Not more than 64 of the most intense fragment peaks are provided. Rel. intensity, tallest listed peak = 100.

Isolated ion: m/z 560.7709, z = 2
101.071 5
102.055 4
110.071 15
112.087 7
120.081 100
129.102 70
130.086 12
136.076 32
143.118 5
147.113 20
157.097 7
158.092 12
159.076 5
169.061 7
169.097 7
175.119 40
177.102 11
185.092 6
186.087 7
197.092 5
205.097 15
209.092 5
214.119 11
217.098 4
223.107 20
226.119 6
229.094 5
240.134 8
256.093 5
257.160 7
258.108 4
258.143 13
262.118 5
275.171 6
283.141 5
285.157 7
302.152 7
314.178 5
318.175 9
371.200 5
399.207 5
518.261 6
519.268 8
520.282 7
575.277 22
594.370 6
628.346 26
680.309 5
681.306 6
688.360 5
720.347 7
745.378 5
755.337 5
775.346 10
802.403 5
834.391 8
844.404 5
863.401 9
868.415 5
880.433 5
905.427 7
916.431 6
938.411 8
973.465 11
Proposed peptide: FGGGGGIGNEQK
Probability: 99%
Other candidates: none in contention
Mods: none | Elemental formula: C47H73N15O17 | Explained intensity: 46% | Backbone bonds with an ion: 10 of 11 | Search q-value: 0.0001 | Source protein: Pre-mRNA polyadenylation factor fip-1 (fip-1, Q7SAX8) | Location: 147-158 | Protein's organism: Neurospora crassa | Precursor neutral mass: 1119.527 Da | Stretches of unproven order: N9-E10
Fragment annotation: immonium Q 101.071; immonium E 102.055; immonium F 120.081; y(1)-H2O 129.102; y(1)-NH3 130.086; y(1) 147.113; a(2) 177.102; b(2) 205.097; internal-GGGG 229.094; y(2)-H2O 257.160; y(2)-NH3 258.143; b(3) 262.118; y(2) 275.171; internal-IGN 285.157; y(4) 518.261; y(5) 575.277; y(6) 688.360; y(7) 745.378; y(8) 802.403; y(11) 973.465

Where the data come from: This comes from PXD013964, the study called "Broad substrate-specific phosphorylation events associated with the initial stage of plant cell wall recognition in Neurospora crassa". This sample is of Neurospora crassa origin. Recorded for this sample: strain: FGSC 2489; genotype: wild type; medium: Vogel's salts, pre-grown on 2% sucrose; treatment: glucomannodextrins; dose: 2 mM; time: 2 minute. The digesting enzyme was trypsin. MS instrument: Q Exactive.